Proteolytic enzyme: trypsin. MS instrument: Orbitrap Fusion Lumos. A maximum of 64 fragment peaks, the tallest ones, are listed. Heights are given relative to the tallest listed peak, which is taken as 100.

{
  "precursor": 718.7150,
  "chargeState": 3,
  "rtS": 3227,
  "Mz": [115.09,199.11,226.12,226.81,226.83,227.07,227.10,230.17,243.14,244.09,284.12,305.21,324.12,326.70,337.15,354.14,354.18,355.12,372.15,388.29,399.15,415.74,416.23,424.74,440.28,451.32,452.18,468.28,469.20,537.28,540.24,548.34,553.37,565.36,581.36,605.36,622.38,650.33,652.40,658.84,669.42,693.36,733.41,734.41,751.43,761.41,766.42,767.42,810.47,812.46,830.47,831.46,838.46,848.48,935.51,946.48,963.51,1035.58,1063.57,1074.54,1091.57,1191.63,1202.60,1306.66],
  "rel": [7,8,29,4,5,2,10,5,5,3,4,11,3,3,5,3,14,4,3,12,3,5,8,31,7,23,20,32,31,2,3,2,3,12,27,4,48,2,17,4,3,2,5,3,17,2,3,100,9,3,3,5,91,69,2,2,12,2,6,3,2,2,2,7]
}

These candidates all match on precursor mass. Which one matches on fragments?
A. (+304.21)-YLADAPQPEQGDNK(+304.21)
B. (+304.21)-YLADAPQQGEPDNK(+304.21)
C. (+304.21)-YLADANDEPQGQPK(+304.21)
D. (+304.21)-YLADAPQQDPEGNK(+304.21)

D
Matched b and y fragment ions: 11 for A, 13 for B, 7 for C and 18 for D.

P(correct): 99%
Peak labels: 451.32 [y1] | 565.36 [y2] | 622.38 [y3] | 751.43 [y4] | 848.48 [y5] | 424.74 [y5++] | 963.51 [y6] | 1091.57 [y7] | 658.84 [y9++] | 468.28 [b1] | 581.36 [b2] | 652.40 [b3] | 767.42 [b4] | 838.46 [b5] | 935.51 [b6] | 1063.57 [b7] | 1191.63 [b8] | 1306.66 [b9] | 548.34 [y2-NH3] | 605.36 [y3-NH3] | 733.41 [y4-H2O] | 734.41 [y4-NH3] | 830.47 [y5-H2O] | 831.46 [y5-NH3] | 415.74 [y5-H2O++] | 416.23 [y5-NH3++] | 946.48 [y6-NH3] | 1074.54 [y7-NH3] | 537.28 [y7-H2O++] | 1202.60 [y8-NH3] | 650.33 [y9-NH3++] | 440.28 [a1] | 553.37 [a2] | 810.47 [a5] | 1035.58 [a7] | 199.11 [int PE-CO] | 226.12 [int PQ] | 227.10 [int PE] | 244.09 [int QD] | 284.12 [int DAP] | 354.18 [int PQQ] | 372.15 [int QQD] | 399.15 [int DPEG] | 469.20 [int PQQD] | 305.21 [cleaved tag]